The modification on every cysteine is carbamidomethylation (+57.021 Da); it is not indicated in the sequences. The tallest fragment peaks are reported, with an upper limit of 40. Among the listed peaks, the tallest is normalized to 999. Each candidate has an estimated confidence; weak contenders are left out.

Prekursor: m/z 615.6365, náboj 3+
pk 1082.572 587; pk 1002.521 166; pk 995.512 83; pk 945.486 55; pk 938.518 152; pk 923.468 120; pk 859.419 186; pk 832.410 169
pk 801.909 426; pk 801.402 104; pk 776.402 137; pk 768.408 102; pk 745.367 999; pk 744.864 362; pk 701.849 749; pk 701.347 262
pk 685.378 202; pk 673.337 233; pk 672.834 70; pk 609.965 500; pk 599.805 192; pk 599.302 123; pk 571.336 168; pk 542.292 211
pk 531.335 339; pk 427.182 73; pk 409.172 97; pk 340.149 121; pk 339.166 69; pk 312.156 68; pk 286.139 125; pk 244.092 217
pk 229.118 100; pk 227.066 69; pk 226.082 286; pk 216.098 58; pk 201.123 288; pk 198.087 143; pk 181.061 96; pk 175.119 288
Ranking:
1) QDLSGFDAAFFDVTRR, 0.99
Modifications: none | Explained intensity: 46% | Bond coverage: 8 of 15 | Source protein: Polyketide synthase protein (SMACR_07685, A0A8S8ZY07) | Residues: 101-116 | Organism: Sordaria macrospora | Precursor neutral mass: 1843.888 Da
Assigned peaks: 1082.572 y_9; 609.965 precursor-NH3+++; 744.864 y_13++; 531.335 y_4; 175.119 y_1; 201.123 internal-LS; 226.082 b_2-H2O; 701.347 y_12++; 244.092 b_2; 776.402 y_6-NH3; 599.302 y_10++; 340.149 b_3-NH3; 923.468 y_7-NH3; 801.402 y_14++; 427.182 b_4-NH3; 672.834 y_11++; 339.166 b_3-H2O; 227.066 b_2-NH3; 216.098 a_2
Another precursor seems to contribute: DLGLM(ox)NPWLR [z=2] - 229.118 b_2; 286.139 b_3; 571.336 y_4; 685.378 y_5; 832.410 y_6; 1002.521 y_8

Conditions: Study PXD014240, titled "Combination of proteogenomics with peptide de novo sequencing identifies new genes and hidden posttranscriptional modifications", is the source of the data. Sample source (organism): Sordaria macrospora. Conditions of this sample: strain: R19027 (wild type); genotype: wild type; genome: PRJNA391581; material: mycelium; time: 7 days; medium: BMM liquid medium; method: trypsin digestion, pH 8. The proteins had been digested by trypsin.